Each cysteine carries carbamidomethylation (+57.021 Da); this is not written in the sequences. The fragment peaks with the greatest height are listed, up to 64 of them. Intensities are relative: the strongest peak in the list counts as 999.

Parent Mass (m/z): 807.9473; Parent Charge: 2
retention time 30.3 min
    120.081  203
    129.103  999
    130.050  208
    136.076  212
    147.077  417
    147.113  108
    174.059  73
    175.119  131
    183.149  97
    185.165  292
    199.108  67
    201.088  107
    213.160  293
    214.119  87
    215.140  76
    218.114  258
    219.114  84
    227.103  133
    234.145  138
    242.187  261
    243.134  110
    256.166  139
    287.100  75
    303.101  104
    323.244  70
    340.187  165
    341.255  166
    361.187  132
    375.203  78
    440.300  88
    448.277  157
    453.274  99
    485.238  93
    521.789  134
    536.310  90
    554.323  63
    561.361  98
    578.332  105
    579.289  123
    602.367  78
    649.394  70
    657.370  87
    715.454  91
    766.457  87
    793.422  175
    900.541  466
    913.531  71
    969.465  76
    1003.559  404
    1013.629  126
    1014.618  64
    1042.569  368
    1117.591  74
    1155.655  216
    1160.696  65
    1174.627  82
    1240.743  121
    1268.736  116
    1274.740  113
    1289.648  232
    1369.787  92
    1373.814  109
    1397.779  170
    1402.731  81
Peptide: GIIRPGTAFELLEAQ
Estimated probability: 99%
Calculated mass: 1613.8777 Da; Bonds covered: 8 of 14; Measured neutral mass: 1613.880 Da; Specificity: one end was not made by the enzyme; Order taken from the database: G1-R4, P5-A8
Fragment assignments: 120.08 -> imm(F) | 130.05 -> y1-NH3 | 147.08 -> y1 | 201.09 -> y2-NH3 | 218.11 -> y2 | 440.30 -> b4 | 521.79 -> b10^2 | 578.33 -> b11^2 | 766.46 -> b8 | 913.53 -> b9 | 1042.57 -> b10 | 1155.66 -> b11 | 1240.74 -> a12 | 1268.74 -> b12 | 1369.79 -> a13 | 1397.78 -> b13

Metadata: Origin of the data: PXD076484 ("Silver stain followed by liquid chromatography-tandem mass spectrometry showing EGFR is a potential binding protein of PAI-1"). The analysed material came from Homo sapiens. Sample details: strain: Panc-1; material: pancreatic ductal adenocarcinoma cells; treatment: pull-down with bait Flag-PAI-1; extract: anti-Flag immunoprecipitate. The protease used was trypsin. Measured on Q Exactive Plus (HCD).